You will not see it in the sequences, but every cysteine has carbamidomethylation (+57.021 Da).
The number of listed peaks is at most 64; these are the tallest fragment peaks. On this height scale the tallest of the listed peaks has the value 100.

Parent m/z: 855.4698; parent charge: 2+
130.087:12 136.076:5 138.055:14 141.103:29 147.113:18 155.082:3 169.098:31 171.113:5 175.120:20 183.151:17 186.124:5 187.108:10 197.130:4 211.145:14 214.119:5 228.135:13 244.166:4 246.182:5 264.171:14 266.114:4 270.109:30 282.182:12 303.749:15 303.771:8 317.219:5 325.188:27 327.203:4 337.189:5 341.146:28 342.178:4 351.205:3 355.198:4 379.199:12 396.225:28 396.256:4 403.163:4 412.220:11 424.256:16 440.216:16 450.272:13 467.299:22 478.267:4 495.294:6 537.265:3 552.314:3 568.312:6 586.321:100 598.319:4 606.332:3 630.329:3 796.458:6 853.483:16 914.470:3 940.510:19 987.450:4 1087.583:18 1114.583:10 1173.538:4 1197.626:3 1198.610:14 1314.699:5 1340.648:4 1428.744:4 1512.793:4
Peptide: APLNVQFSGPLPGDAVK (0.99)
PTMs: none | Elemental formula: C78H124N20O23 | Monoisotopic mass: 1708.9148 Da | Precursor mass error: +6.0 ppm | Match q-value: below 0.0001 | From protein: Filamin B (FLNB, A0A5F5PVA4) | Location: 878-894 | Species: Equus caballus | Precursor neutral mass: 1708.925 Da | Residues whose order the peaks leave open: A1-P2, P10-L11, P12-D14
Peak labels:
130.087 12 y1-NH3+
136.076 5 ?
138.055 14 ?
141.103 29 a2+
147.113 18 y1+
155.082 3 int(GP)
169.098 31 b2+
171.113 5 int(AV)
175.120 20 ?
183.151 17 int(PL-CO)
186.124 5 int(NV-CO)
187.108 10 ?
197.130 4 ?
211.145 14 int(PL)
214.119 5 int(NV)
228.135 13 int(LN)
244.166 4 ?
246.182 5 y2+
264.171 14 b3-H2O+
266.114 4 ?
270.109 30 int(PGD)
282.182 12 b3+
303.749 15 ?
303.771 8 ?
317.219 5 y3+
325.188 27 int(PLN)
327.203 4 int(LNV)
337.189 5 ?
341.146 28 int(PGDA)
342.178 4 int(NVQ)
351.205 3 ?
355.198 4 int(SGPL)
379.199 12 b4-NH3+
396.225 28 b4+
396.256 4 ?
403.163 4 ?
412.220 11 ?
424.256 16 int(PLNV)
440.216 16 int(PGDAV)
450.272 13 ?
467.299 22 a5+
478.267 4 b5-NH3+
495.294 6 b5+
537.265 3 ?
552.314 3 int(PLNVQ)
568.312 6 y6-H2O+
586.321 100 y6+
598.319 4 ?
606.332 3 b6-NH3+
630.329 3 ?
796.458 6 y8+
853.483 16 y9+
914.470 3 b9+
940.510 19 y10+
987.450 4 ?
1087.583 18 y11+
1114.583 10 ?
1173.538 4 ?
1197.626 3 y12-H2O+
1198.610 14 y12-NH3+
1314.699 5 y13+
1340.648 4 ?
1428.744 4 y14+
1512.793 4 ?

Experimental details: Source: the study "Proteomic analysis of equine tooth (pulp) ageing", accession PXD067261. Species of origin: Equus caballus. Sample conditions: material: dental pulp of cheek tooth; extract: guanidine hydrochloride extract. The protease here was trypsin. Data were collected on Q Exactive HF.